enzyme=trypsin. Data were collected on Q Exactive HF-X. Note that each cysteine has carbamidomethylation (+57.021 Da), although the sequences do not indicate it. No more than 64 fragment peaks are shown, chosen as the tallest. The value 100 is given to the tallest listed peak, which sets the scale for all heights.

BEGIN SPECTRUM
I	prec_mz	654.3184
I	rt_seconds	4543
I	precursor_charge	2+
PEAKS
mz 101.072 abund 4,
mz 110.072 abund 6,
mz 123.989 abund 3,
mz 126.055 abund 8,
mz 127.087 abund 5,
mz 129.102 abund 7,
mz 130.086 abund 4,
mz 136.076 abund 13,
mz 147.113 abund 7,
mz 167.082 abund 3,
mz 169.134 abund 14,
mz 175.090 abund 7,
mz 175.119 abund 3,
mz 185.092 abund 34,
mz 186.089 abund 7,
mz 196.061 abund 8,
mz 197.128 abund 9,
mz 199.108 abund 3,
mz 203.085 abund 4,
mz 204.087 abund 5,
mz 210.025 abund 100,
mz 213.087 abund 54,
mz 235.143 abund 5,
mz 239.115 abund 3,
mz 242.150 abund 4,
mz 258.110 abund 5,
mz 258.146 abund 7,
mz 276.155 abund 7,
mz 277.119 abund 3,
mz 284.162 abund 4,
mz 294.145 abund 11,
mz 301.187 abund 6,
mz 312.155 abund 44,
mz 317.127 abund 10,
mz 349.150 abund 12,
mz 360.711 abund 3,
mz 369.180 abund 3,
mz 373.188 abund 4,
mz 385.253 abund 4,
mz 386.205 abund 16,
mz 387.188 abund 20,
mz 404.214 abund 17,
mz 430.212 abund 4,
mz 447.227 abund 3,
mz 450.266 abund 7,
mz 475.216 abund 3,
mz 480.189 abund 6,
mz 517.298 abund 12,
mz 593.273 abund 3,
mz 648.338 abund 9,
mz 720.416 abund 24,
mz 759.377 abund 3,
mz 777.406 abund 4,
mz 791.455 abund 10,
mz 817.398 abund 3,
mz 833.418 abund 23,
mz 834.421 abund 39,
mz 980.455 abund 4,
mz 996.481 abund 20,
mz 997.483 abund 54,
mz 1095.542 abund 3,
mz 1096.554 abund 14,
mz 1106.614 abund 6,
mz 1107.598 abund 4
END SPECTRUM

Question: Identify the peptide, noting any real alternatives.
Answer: DPVYGQMIQEK, probability 99%

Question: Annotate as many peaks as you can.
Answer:
101.072 imm. Q
129.102 y1-H2O
130.086 y1-NH3
136.076 imm. Y
147.113 y1
169.134 internal PV-CO
185.092 a2
186.089 internal GQ
197.128 internal PV
213.087 b2
242.150 internal IQ
258.110 internal QE
258.146 y2-H2O
276.155 y2
284.162 a3
294.145 b3-H2O
312.155 b3
317.127 internal GQM
349.150 internal YGQ
373.188 internal QMI
386.205 y3-H2O
387.188 y3-NH3
404.214 y3
430.212 internal GQMI
447.227 a4
475.216 b4
480.189 internal YGQM
517.298 y4
648.338 y5
759.377 y6-NH3
833.418 y7
996.481 y8
1095.542 y9

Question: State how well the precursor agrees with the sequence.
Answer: We calculate m/z 654.3186, so the error is -0.4 ppm.